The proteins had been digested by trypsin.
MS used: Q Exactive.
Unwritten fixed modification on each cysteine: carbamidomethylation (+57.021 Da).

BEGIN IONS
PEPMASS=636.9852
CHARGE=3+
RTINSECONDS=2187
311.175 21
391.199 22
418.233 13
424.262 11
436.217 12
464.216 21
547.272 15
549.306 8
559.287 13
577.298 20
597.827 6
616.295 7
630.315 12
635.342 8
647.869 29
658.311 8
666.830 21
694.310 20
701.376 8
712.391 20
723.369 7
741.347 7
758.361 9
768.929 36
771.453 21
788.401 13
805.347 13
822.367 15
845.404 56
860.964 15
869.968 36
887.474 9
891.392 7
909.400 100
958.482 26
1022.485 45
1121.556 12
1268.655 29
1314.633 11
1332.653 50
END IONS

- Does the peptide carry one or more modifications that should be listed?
  Yes: oxidation on M12.

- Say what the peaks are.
  y(4) 418.233; y(5) +E 547.272; y(6) +M(+15.99) 694.310; y(7) +Q 822.367; y(8) +S 909.400; y(9) +L 1022.485; y(10) +V 1121.556; y(12) +PN 1332.653; y(12) 2+ 666.830; y(13) 2+ +L 723.369; b(4) 464.216; b(5) +L 577.298; b(7) +PN 788.401; b(8) +V 887.474; y(6)-CH4SO 630.315; y(7)-NH3 805.347; y(8)-CH4SO 845.404; y(8)-H2O 891.392; y(9)-CH4SO 958.482; y(12)-CH4SO 1268.655; y(12)-H2O 1314.633; y(12)-NH3 2+ 658.311; b(5)-H2O 559.287; a(4) 436.217; a(5) 549.306; internal-PNV 311.175; internal-NYL 391.199

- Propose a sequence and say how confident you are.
  SVNYLPNVLSQM(+15.99)EAEAK [0.99]

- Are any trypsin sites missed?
  Zero missed sites.

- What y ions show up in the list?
  y4, y5, y6, y7, y8, y9, y10, y12 and y13.

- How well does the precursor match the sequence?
  The calculated m/z comes out at 636.9839, for an error of +2.0 ppm.

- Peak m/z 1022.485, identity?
  Assignment for m/z 1022.485: y(9), i.e. the last 9 residues (LSQMEAEAK), charge 1+.